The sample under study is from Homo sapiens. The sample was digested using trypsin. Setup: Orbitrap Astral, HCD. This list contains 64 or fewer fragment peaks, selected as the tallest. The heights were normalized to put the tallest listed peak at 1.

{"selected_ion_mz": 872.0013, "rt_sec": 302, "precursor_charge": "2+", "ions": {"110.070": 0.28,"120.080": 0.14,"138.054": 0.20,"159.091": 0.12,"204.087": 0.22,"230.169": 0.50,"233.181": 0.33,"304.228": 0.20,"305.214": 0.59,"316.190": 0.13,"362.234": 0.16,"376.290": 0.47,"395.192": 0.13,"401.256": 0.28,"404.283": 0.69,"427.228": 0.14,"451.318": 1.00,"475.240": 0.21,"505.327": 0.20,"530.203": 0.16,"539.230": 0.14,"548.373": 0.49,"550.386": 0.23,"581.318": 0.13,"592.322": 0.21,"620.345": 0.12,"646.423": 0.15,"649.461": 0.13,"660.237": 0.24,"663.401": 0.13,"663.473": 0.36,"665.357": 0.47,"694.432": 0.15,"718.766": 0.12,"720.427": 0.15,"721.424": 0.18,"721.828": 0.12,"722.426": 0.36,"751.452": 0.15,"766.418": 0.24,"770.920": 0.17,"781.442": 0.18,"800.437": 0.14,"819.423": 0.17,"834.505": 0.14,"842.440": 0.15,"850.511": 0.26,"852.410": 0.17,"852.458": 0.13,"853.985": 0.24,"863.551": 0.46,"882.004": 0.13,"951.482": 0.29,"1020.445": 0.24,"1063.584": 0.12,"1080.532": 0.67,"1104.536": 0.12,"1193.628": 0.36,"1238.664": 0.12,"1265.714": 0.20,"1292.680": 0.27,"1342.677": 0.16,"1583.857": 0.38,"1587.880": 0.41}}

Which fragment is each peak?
[(451.318, "y1"), (550.386, "y2"), (663.473, "y3"), (863.551, "y5"), (1238.664, "y8"), (404.283, "b1"), (505.327, "b2"), (665.357, "b3"), (766.418, "b4"), (951.482, "b6"), (1080.532, "b7"), (1193.628, "b8"), (1292.680, "b9"), (376.290, "a1"), (305.214, "tag ion")]

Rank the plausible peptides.
[TMTpro]-VTC[Carbamidomethyl]TNAELVK[TMTpro], probability 0.99

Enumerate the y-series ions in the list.
y1, y2, y3, y5 and y8.

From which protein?
Complement C5 (C5, P01031), residues 1604 to 1613.